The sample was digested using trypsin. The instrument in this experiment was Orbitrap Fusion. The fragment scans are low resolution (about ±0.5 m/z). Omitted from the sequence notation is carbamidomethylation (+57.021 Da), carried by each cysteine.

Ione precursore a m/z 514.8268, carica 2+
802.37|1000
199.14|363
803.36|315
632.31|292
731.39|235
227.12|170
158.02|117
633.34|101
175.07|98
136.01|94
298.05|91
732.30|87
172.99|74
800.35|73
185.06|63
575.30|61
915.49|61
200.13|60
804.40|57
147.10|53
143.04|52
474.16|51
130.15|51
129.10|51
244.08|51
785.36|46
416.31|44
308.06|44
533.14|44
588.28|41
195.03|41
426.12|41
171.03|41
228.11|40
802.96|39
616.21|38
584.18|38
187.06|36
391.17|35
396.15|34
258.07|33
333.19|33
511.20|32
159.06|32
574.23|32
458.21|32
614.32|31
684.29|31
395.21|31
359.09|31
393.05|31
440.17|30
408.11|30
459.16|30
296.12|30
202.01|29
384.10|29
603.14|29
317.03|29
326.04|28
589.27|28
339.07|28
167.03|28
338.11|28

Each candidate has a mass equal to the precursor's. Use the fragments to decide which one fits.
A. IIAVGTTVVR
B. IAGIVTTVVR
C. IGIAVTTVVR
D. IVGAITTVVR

A

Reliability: 99%
Peak annotations:
  175.07 y1 +R
  474.16 y4 +TVV
  575.30 y5 +T
  632.31 y6 +G
  731.39 y7 +V
  802.37 y8 +A
  915.49 y9 +I
  227.12 b2 +II
  298.05 b3 +A
  158.02 y1-17
  614.32 y6-18
  785.36 y8-17
  199.14 a2
  633.34 y6 iso1
  732.30 y7 iso1